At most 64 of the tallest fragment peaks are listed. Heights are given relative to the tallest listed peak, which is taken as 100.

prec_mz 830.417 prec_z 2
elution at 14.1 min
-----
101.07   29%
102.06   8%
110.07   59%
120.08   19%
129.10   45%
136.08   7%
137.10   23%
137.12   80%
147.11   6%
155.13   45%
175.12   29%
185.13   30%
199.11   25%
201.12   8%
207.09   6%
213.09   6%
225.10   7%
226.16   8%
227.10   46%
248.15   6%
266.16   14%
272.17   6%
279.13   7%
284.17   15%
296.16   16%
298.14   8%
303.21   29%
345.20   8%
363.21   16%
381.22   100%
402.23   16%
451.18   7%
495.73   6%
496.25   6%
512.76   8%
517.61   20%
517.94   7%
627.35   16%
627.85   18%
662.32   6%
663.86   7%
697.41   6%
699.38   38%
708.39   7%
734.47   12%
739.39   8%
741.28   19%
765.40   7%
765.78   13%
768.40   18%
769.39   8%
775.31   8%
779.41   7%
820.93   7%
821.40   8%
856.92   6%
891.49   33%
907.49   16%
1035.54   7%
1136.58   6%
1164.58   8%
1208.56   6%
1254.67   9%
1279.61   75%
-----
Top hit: ER[+10.0083]LPTTAQQEDPEK[+8.0142], 99%
Molecular formula: C56[13C]12H112N14[15N]6O27
Explained intensity: 40%
Source protein: FLYWCH-type zinc finger-containing protein 1 (FLYWCH1, Q4VC44)
Protein positions: 672-685
Taxon: Homo sapiens
Precursor neutral mass: 1658.819 Da
Fragment annotation:
m/z 101.07: Q immonium
m/z 102.06: a1
m/z 137.12: y1-H2O
m/z 155.13: y1
m/z 266.16: y2-H2O
m/z 279.13: b2-NH3
m/z 284.17: y2
m/z 296.16: b2
m/z 363.21: y3-H2O
m/z 381.22: y3
m/z 496.25: y4
m/z 708.39: b6
m/z 779.41: b7
m/z 821.40: precursor-H2O++
m/z 907.49: b8
m/z 1035.54: b9
m/z 1136.58: a10
m/z 1164.58: b10
m/z 1279.61: b11

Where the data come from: The sample material stems from Homo sapiens. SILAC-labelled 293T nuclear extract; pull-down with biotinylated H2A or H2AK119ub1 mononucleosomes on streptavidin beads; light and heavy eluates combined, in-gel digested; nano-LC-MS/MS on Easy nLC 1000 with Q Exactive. Sample details: strain: HEK293T; material: nuclear extract pull-down; extract: mononucleosome pull-down, in-gel digest; bait: H2AK119ub1 mononucleosome and unmodified H2A mononucleosome mixed. Peptides were produced with trypsin as the protease. The peptide ions were fragmented by HCD; the mass spectrometer was Q Exactive.